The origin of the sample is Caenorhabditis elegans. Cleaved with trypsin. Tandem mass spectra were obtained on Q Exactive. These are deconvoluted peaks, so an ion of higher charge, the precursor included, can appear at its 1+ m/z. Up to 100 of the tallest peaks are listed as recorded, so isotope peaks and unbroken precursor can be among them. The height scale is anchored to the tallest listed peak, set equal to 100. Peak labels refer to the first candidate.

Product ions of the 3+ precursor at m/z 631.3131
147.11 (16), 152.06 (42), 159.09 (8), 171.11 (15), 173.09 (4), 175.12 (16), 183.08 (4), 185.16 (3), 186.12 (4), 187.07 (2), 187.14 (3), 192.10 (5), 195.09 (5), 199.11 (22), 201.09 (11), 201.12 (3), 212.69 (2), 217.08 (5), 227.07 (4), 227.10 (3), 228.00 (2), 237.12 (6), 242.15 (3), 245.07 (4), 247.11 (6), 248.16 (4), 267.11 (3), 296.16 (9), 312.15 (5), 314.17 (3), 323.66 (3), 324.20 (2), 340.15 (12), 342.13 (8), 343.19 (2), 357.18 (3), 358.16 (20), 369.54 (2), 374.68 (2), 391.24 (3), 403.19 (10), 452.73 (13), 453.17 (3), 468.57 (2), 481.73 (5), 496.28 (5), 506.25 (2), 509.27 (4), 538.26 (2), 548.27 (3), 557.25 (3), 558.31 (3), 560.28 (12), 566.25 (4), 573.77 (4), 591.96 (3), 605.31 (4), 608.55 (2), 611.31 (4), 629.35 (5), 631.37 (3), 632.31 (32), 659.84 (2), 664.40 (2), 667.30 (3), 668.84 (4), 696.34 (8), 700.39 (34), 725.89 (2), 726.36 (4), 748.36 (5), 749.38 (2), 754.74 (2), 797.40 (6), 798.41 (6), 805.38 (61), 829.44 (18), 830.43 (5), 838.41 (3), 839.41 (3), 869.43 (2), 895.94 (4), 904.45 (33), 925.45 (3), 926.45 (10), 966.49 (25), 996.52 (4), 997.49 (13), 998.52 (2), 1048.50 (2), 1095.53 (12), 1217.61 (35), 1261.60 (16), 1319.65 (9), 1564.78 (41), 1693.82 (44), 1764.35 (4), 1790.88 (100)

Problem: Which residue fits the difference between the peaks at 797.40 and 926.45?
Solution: The interval measures 129.05 and matches glutamate (E), residue mass 129.04.

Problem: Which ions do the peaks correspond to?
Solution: y1 +R = 175.12 | y4 +FHV = 558.31 | y5 +A = 629.35 | y6 +A = 700.39 | y7 +E = 829.44 | y8 +H = 966.49 | y9 +E = 1095.53 | y9^2 = 548.27 | y11^2 +QI = 668.84 | y13 +DI = 1564.78 | y14 +E = 1693.82 | y15 +P = 1790.88 | y15^2 = 895.94 | b2 +TP = 199.11 | b7 = 797.40 | b8 +E = 926.45 | y11-NH3 = 1319.65 | y11-H2O^2 = 659.84 | y14-H2O^2 = 838.41 | b6-NH3 = 667.30 | a2 = 171.11 | int(EA-CO) = 173.09 | int(EA-H2O) = 183.08 | int(EA) = 201.09 | int(ED-CO) = 217.08 | int(ED-H2O) = 227.07 | int(PE) = 227.10 | int(IQ) = 242.15 | int(ED) = 245.07 | int(EH) = 267.11 | int(EDI-H2O) = 340.15 | int(PED) = 342.13 | int(DIQ) = 357.18 | int(EDI) = 358.16 | b7+i = 798.41

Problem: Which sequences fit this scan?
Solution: TPEDIQIEHEAAFHVR
Conf.: 99%
Could also be: none close

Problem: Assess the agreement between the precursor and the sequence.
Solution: Expected m/z 631.3148; deviation -2.6 ppm.

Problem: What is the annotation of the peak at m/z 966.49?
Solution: That's y8 at m/z 966.49, in other words the last 8 residues (HEAAFHVR), charge 1+.